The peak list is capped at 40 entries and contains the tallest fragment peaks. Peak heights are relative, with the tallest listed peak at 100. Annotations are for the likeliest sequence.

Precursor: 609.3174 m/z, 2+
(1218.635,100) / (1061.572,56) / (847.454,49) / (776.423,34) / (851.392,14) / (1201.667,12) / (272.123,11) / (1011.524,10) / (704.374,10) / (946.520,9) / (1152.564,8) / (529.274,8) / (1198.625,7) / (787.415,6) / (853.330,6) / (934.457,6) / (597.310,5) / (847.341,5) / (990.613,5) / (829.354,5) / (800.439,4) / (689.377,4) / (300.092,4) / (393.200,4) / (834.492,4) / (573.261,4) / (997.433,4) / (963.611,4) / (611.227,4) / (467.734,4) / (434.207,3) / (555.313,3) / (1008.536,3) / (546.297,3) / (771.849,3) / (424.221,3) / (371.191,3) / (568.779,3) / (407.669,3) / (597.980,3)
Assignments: nothing assigned
Candidates: unidentified

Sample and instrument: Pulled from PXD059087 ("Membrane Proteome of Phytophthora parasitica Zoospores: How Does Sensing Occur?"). Sample: Phytophthora nicotianae. Sample details: material: zoospore flagella membrane fraction; time: zoospore stage; medium: V8 liquid medium, then 2% water agar for 7 days, zoospores released in water; extract: membrane-enriched (Mem-PER), SDS-PAGE gel band in-gel tryptic digest. Cleaved with trypsin. The instrument was timsTOF Pro.